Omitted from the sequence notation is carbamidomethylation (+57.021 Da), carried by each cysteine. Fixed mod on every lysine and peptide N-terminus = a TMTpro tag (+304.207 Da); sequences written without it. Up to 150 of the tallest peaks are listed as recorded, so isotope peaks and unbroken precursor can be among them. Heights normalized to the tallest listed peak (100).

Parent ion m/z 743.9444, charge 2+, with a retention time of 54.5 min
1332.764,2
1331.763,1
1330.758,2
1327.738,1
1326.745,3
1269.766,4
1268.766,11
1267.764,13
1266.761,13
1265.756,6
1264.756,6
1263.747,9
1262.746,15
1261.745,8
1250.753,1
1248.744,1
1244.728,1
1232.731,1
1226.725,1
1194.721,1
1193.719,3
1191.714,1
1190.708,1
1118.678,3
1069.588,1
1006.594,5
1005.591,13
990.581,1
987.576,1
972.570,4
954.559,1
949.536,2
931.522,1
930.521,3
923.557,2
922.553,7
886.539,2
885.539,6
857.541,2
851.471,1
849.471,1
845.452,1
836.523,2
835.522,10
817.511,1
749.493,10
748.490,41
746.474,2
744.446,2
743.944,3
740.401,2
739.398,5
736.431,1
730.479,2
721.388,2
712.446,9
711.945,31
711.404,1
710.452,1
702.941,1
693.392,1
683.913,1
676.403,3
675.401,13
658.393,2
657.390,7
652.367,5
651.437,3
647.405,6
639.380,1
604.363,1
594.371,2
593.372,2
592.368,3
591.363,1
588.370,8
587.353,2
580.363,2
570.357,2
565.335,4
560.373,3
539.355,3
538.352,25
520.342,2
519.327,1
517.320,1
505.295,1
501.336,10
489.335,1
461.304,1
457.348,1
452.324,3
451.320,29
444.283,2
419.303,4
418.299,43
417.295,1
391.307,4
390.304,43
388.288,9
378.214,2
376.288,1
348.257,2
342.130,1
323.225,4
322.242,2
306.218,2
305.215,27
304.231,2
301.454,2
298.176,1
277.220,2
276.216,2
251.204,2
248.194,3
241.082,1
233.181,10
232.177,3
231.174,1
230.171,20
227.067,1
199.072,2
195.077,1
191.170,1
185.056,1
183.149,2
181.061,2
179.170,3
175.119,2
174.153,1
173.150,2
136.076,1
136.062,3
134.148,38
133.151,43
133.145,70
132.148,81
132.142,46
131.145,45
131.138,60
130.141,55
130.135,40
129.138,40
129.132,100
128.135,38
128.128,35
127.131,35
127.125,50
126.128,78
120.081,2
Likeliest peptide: IM[Oxidation]SSPLSK
Assignment confidence: very strong
Alternative assignments: none in contention
Precursor mass error: +1.4 ppm; Backbone bonds with an ion: 7 of 7; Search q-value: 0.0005; Measured neutral mass: 1485.874 Da; Order not shown by the fragments: none
Identified fragments: y1 +K at 451.320 | y2 +S at 538.352 | y3 +L at 651.437 | y4 +P at 748.490 | y5 +S at 835.522 | y6 +S at 922.553 | y7 +M[Oxidation] at 1069.588 | b1 +I at 418.299 | b2 +M[Oxidation] at 565.335 | b3 +S at 652.367 | b4 +S at 739.398 | b6 +PL at 949.536 | y2-H2O at 520.342 | y4-H2O at 730.479 | y5-H2O at 817.511 | y7-CH4SO at 1005.591 | b2-CH4SO at 501.336 | b3-CH4SO at 588.370 | b4-CH4SO at 675.401 | b4-H2O at 721.388 | b6-CH4SO at 885.539 | b7-CH4SO at 972.570 | a1 at 390.304 | a4 at 711.404 | p-CH4SO++ at 711.945 | p++ at 743.944 | internal-SPL at 298.176 | cleaved tag at 305.215 | reporter ion at 126.128 | reporter ion at 127.125 | reporter ion at 127.131 | reporter ion at 128.128 | reporter ion at 128.135 | reporter ion at 129.132 | reporter ion at 129.138 | reporter ion at 130.135 | reporter ion at 130.141 | reporter ion at 131.138 | reporter ion at 131.145 | reporter ion at 132.142 | reporter ion at 132.148 | reporter ion at 133.145 | reporter ion at 133.151 | reporter ion at 134.148 | cleaved tag 13C at 306.218 | a1 13C at 391.307 | b1 13C at 419.303 | y1 13C at 452.324 | y2 13C at 539.355 | b4-CH4SO 13C at 676.403 | p-CH4SO++ 13C at 712.446 | b4 13C at 740.401 | p++ 13C at 744.446 | y4 13C at 749.493 | y5 13C at 836.523 | b6-CH4SO 13C at 886.539 | y6 13C at 923.557 | y7-CH4SO 13C at 1006.594

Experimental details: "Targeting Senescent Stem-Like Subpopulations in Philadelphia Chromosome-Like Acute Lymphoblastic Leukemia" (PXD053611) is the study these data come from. Source organism: Mus musculus. Experimental condition: run type: fraction series; material: leukemia cells from xenograft; health: CRLF2-rearranged Ph-like B-cell acute lymphoblastic leukemia; treatment: ruxolitinib in vivo; extract: TiO2 phosphopeptide enrichment; mixed channels: ruxolitinib 0, 3, 7, 28, 56 days in two xenograft models; fraction: 10. Enzyme used for proteolysis: trypsin. Instrument: Q Exactive HF (fragmentation by HCD).